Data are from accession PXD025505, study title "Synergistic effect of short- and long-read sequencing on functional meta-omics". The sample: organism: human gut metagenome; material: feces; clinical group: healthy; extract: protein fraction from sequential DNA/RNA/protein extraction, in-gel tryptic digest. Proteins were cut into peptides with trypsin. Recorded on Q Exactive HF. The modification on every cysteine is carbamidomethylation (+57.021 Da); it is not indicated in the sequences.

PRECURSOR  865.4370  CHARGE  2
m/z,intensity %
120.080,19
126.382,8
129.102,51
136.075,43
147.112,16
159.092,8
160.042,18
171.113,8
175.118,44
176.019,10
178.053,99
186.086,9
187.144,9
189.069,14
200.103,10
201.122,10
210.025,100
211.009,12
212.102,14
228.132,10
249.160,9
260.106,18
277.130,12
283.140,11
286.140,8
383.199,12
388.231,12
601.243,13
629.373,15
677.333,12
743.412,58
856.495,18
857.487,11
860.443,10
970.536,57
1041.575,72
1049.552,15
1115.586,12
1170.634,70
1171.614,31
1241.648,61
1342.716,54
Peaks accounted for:
175.118 → y1 +R
388.231 → y4 +AAA
629.373 → y7 +AGI
743.412 → y8 +N
856.495 → y9 +I
970.536 → y10 +N
1041.575 → y11 +A
1170.634 → y12 +E
1241.648 → y13 +A
1342.716 → y14 +T
189.069 → b2 +MG
260.106 → b3 +A
171.113 → internal GI
186.086 → internal AN
200.103 → internal AQ
228.132 → internal NI
Match: MGAQTAEANINAGIAAAR (confidence 99%)
Mods: none; Formula: C70H120N24O25S; Theoretical neutral mass: 1728.8577 Da; Intensity explained: 48%; Cleavages seen: 12 of 17; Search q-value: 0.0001; Order not fixed by the main ion series: M1-G2, A12-I14